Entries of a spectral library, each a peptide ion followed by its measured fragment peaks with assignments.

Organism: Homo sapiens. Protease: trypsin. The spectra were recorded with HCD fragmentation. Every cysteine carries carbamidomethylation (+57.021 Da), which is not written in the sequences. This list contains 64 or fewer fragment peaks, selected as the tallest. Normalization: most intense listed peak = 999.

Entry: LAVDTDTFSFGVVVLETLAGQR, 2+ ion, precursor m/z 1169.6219
120.081	111	imm. F
157.134	157	a2
175.119	157	y1
185.129	345	b2
215.101	40	int VD
217.083	160	int DT
242.151	44	int LAG
244.165	38	?
271.147	55	?
284.198	44	b3
286.141	67	int AVD
300.121	40	?
301.187	48	?
346.142	39	?
360.199	275	y3
369.180	39	?
387.187	51	int AVDT
399.223	150	b4
401.208	62	?
415.147	37	?
429.254	50	?
431.183	77	?
431.237	235	y4
433.158	57	int DTDT
482.265	50	b5-H2O
498.217	35	?
500.278	118	b5
532.235	42	?
533.283	43	?
544.322	179	y5
562.211	52	?
615.299	51	b6
617.280	40	?
645.371	392	y6
649.238	42	?
698.332	48	b7-H2O
705.274	52	?
716.353	47	b7
717.341	41	?
729.232	42	?
753.269	40	?
774.413	437	y7
863.414	39	b8
887.497	698	y8
899.338	43	?
914.444	52	?
932.433	113	b9-H2O
971.518	42	?
976.407	39	?
986.562	776	y9
1085.631	879	y10
1132.053	68	?
1173.653	51	?
1184.719	222	y11
1185.704	113	?
1241.729	999	y12
1257.522	57	?
1388.787	417	y13
1475.824	747	y14
1622.906	234	y15
1623.889	185	?
1624.917	50	?
1723.958	137	y16
1838.982	44	y17
Probability correct: 99%